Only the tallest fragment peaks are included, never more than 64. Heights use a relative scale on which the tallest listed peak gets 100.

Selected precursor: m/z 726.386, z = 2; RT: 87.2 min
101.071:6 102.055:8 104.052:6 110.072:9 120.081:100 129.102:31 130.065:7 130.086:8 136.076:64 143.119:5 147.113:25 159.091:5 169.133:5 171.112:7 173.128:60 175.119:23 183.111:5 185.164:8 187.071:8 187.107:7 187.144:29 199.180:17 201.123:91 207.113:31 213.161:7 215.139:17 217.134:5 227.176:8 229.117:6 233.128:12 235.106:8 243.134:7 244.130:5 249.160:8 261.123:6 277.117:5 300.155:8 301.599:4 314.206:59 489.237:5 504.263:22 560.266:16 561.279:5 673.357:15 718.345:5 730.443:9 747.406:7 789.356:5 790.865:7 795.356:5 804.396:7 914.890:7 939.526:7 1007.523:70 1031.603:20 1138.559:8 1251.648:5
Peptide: SILMPYLDAIMGK, strong, 90%
Mods: none; Molecular formula: C66H110N14O18S2; Theoretical neutral mass: 1450.7564 Da; Explained intensity: 58%; Cleavages seen: 5 of 12; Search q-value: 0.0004; Measured neutral mass: 1450.757 Da
Fragment annotation: 147.113 = y1; 747.406 = y7; 1007.523 = y9; 504.263 = y9^2; 1138.559 = y10; 1251.648 = y11; 201.123 = b2; 314.206 = b3; 129.102 = y1-H2O; 130.086 = y1-NH3; 187.107 = y2-NH3; 561.279 = y10-NH3^2; 183.111 = b2-H2O; 173.128 = a2; 187.071 = int. DA; 199.180 = int. IL-CO; 227.176 = int. IL; 229.117 = int. LD; 233.128 = int. PY-CO; 261.123 = int. PY; 300.155 = int. LDA; 489.237 = int. PYLD; 673.357 = int. PYLDAI; 104.052 = imm(M); 136.076 = imm(Y)

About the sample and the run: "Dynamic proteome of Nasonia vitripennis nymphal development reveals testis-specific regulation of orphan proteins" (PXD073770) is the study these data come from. Source organism: Nasonia vitripennis. Protein digestion was performed with trypsin. What were the spectra measured on? Q Exactive HF.